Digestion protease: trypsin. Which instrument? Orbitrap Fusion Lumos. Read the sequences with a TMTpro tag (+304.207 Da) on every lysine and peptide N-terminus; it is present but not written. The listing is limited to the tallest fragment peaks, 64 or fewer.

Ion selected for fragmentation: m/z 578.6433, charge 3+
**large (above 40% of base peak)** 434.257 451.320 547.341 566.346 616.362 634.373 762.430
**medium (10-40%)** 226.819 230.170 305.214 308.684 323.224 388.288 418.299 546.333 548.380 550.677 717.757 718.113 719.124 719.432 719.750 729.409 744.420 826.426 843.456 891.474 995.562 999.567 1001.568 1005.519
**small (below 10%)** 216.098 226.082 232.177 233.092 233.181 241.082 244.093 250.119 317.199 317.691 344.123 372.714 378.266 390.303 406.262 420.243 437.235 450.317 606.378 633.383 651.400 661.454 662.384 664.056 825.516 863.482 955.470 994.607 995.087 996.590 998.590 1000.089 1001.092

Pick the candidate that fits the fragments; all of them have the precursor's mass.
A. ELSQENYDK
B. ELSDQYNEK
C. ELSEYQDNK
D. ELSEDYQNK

A, namely ELSQENYDK.

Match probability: 99%
Fragment matches: y1 451.32 | y2 566.35 | y3 729.41 | y4 843.46 | b1 434.26 | b2 547.34 | b3 634.37 | b4 762.43 | b5 891.47 | b6 1005.52 | y4-NH3 826.43 | y5-NH3 955.47 | b3-H2O 616.36 | b4-H2O 744.42 | a1 406.26 | a3 606.38 | a5 863.48 | internal SQ 216.10 | internal EN-H2O 226.08 | internal EN 244.09 | whole tag 305.21